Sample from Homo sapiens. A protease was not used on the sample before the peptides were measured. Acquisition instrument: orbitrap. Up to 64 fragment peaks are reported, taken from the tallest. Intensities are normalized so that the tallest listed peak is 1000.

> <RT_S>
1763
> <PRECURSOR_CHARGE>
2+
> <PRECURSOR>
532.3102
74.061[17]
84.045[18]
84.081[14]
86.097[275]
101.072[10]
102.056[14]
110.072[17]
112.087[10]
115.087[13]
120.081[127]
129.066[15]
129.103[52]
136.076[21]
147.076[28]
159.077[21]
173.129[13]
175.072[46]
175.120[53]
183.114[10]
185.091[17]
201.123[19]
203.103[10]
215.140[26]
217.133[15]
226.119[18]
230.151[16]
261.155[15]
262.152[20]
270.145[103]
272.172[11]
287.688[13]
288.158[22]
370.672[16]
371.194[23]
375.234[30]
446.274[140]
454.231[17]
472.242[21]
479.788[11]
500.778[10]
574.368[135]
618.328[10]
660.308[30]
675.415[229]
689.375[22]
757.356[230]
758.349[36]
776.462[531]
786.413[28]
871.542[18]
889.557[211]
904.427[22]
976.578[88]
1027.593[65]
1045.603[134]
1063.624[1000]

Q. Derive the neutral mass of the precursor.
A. From (m/z − 1.00728) × 2 we get 1062.606 Da.

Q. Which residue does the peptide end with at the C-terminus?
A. R, that is, arginine.

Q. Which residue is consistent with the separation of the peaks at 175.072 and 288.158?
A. They sit 113.086 apart, and that matches leucine or isoleucine (L/I) (residue mass 113.084).

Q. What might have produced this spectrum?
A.
  SSITTKAISR [99%]

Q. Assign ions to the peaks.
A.
74.06	imm. T
84.08	imm. K-NH3
86.10	imm. L/I
112.09	imm. R-NH3
147.08	a2
173.13	internal SI-CO
175.07	b2
175.12	y1
183.11	internal SI-H2O
185.09	internal TT-H2O
201.12	internal SI
203.10	internal TT
215.14	internal IT
230.15	internal TK
262.15	y2
270.15	b3-H2O
287.69	y5(2+)
288.16	b3
371.19	b4-H2O
375.23	y3
446.27	y4
472.24	b5-H2O
479.79	y9-H2O(2+)
574.37	y5
675.42	y6
689.38	b7
776.46	y7
871.54	y8-H2O
889.56	y8
976.58	y9

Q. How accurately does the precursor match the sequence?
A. Taking 532.3089 as the calculated m/z, the error equals +2.4 ppm.

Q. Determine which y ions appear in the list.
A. y1, y2, y3, y4, y5, y6, y7, y8 and y9.